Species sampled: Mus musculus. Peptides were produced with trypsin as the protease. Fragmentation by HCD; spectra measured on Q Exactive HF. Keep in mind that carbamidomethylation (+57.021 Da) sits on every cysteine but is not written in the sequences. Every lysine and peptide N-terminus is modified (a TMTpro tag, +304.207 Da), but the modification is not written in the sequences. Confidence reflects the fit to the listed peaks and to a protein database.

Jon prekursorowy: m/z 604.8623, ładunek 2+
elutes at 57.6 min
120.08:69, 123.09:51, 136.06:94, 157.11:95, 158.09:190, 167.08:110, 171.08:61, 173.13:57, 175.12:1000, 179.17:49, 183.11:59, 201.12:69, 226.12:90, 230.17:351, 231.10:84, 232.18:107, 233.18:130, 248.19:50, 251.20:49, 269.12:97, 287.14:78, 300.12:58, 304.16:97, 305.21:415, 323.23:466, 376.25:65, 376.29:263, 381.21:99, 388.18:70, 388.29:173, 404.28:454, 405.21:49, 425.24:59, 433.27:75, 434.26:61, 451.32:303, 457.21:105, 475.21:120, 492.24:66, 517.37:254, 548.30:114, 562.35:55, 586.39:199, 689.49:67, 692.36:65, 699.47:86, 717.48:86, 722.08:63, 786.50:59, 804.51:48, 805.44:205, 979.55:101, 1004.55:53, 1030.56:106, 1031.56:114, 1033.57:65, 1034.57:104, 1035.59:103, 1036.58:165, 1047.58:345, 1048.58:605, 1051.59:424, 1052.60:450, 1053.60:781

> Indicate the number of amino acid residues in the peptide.
It contains 8 residues.

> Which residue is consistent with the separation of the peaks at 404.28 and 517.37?
The spacing comes out at 113.09. That corresponds to leucine or isoleucine (L/I), residue mass 113.08.

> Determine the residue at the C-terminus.
Arginine, R.

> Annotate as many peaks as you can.
y1 = 175.12, y2 = 304.16, y3 = 405.21, y4 = 492.24, y6 = 692.36, y7 = 805.44, b1 = 404.28, b2 = 517.37, b4 = 717.48, b5 = 804.51, y1-H2O = 157.11, y1-NH3 = 158.09, y2-NH3 = 287.14, y3-NH3 = 388.18, y4-NH3 = 475.21, b3-H2O = 586.39, b4-H2O = 699.47, b5-H2O = 786.50, a1 = 376.29, a4 = 689.49, cleaved tag = 305.21

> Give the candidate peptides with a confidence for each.
VLSISTER - secure, 99%

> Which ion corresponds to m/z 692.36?
m/z 692.36 is y6: the last 6 residues (SISTER), charge 1+.

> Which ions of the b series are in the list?
b1, b2, b4 and b5.